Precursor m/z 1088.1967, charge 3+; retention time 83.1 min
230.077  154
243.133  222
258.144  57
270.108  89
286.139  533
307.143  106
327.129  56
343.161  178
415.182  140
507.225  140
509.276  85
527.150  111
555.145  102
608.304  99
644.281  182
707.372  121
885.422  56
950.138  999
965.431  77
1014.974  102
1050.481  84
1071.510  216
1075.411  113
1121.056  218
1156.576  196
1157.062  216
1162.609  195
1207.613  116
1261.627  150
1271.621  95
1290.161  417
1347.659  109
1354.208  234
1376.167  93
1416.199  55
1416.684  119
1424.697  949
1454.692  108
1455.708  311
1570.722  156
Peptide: [Carbamyl]-ELEPGDGPIAVIVC[Carbamidomethyl]PTRELC[Carbamidomethyl]QQIHAEC[Carbamidomethyl]K
P(correct): 99%
Chemical formula: C137H224N40O46S3
Mass error: +3.1 ppm
Matched intensity: 69%
Bond coverage: 15 of 27
From protein: ATP-dependent RNA helicase DDX42 (DDX42, Q86XP3)
Species: Homo sapiens
Ions assigned:
- 307.143: y2+
- 507.225: y4+
- 644.281: y5+
- 885.422: y7+
- 965.431: y15++
- 1014.974: y16++
- 1071.510: y17++
- 1121.056: y18++
- 1156.576: y19++
- 1261.627: y21++
- 1290.161: y22++
- 1347.659: y23++
- 1376.167: y24++
- 1424.697: y25++
- 950.138: y25+++
- 286.139: b2+
- 415.182: b3+
- 1416.199: y25-NH3++
- 258.144: a2+
- 230.077: internal-GDG
- 243.133: internal-LE
- 270.108: internal-PGD
- 327.129: internal-PGDG

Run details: The biological material was derived from Homo sapiens. Conditions of this sample: strain: U2OS; treatment: untreated; time: 0 h; extract: His10-SUMO-2 conjugate purification (denaturing). Proteins were digested with trypsin. Fragmentation | HCD.